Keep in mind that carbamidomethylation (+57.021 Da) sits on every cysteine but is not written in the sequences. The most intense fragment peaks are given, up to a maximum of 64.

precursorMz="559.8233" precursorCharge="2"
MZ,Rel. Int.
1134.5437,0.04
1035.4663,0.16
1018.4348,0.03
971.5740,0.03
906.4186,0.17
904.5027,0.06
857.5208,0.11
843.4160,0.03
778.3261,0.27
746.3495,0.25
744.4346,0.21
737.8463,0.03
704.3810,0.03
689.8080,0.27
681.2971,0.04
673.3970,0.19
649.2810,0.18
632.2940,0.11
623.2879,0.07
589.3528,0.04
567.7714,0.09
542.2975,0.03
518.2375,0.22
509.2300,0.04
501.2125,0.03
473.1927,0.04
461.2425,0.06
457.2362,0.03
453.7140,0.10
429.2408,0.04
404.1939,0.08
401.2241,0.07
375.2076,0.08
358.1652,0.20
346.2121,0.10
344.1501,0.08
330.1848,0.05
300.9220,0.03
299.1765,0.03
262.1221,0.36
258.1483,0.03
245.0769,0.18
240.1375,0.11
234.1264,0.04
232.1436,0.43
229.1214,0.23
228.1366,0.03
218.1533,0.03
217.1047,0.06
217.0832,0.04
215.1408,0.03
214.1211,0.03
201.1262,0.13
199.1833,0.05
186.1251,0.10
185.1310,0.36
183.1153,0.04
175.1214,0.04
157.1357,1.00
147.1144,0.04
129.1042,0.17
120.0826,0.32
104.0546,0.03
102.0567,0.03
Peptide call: FNLAIVDGAAK - 99%
Modifications: none; Calculated monoisotopic mass: 1117.6132 Da; Share of listed intensity explained: 25%; Bonds covered: 8 of 10; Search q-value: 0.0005; Protein match: DegV family protein (RAK27_07630, A0AAW9K2K2); Residues: 229-239; Organism: Carnobacterium maltaromaticum; Precursor neutral mass: 1117.632 Da; Order not shown by the fragments: I5-V6, G8-A9
Matched peaks:
- imm. F, 120.0826
- y(1)-H2O, 129.1042
- y(1), 147.1144
- y(2)-NH3, 201.1262
- y(2), 218.1533
- a(2), 234.1264
- b(2), 262.1221
- internal NLA, 299.1765
- y(4), 346.2121
- b(3), 375.2076
- y(5), 461.2425
- y(7), 673.3970
- y(8), 744.4346
- y(9), 857.5208
- y(10), 971.5740
Probable co-eluting peptide: AIIDEVEKEMNGDGR, 3+, precursor 559.28. Ions: y(1) 175.1214, b(2) 185.1310, y(2) 232.1436, y(4) 404.1939, y(5) 518.2375, y(6) 649.2810, y(7) 778.3261, y(8) 906.4186, y(9) 1035.4663

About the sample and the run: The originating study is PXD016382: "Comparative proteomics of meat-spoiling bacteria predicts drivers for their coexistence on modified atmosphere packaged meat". Protein cleavage by trypsin. Setup: Q Exactive HF-X, HCD.